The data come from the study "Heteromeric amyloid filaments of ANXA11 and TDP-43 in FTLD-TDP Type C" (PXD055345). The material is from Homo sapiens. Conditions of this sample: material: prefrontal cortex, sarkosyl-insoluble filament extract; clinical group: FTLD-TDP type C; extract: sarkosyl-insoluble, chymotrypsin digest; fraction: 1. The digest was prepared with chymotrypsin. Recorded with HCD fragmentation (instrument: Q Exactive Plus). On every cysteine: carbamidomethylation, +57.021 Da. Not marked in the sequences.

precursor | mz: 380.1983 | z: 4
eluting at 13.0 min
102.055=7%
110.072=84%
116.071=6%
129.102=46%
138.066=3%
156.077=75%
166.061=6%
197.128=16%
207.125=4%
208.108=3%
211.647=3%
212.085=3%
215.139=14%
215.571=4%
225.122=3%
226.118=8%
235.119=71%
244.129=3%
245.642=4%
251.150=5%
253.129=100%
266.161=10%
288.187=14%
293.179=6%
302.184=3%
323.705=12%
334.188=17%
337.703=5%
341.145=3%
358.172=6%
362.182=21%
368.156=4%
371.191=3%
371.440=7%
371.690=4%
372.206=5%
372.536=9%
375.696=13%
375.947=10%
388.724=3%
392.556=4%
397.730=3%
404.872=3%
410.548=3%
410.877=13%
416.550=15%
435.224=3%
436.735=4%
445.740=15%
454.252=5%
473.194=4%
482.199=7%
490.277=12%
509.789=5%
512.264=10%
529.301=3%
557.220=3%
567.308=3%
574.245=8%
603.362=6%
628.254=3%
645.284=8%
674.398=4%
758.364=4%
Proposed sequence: ELHKLATDKNDPH
Probability correct: 90%
Mods: none; Calculated mass: 1516.7634 Da; Intensity explained: 64%; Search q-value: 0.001; Protein's organism: Homo sapiens; Cleavage: one end was not made by the enzyme
Annotated peaks: y2 (253.129) | Imm-H (110.072) | y1 (156.077) | y2-H2O (235.119) | b3-H2O (362.182) | b8-H2O^2 (445.740) | a2 (215.139) | prec-H2O^4 (375.696) | b4-H2O (490.277) | prec-NH3^4 (375.947) | int HK (266.161) | y4 (482.199) | a1 (102.055) | b5-H2O (603.362) | int DKN (358.172) | int LH (251.150) | b6-H2O^2 (337.703) | b9-H2O^2 (509.789) | b4-H2O^2 (245.642) | y3 (368.156) | b6-H2O (674.398) | int DK (244.129) | b5-H2O^2 (302.184) | y1-H2O (138.066) | b7-NH3^2 (388.724) | b10-NH3^2 (567.308) | b2-H2O (225.122)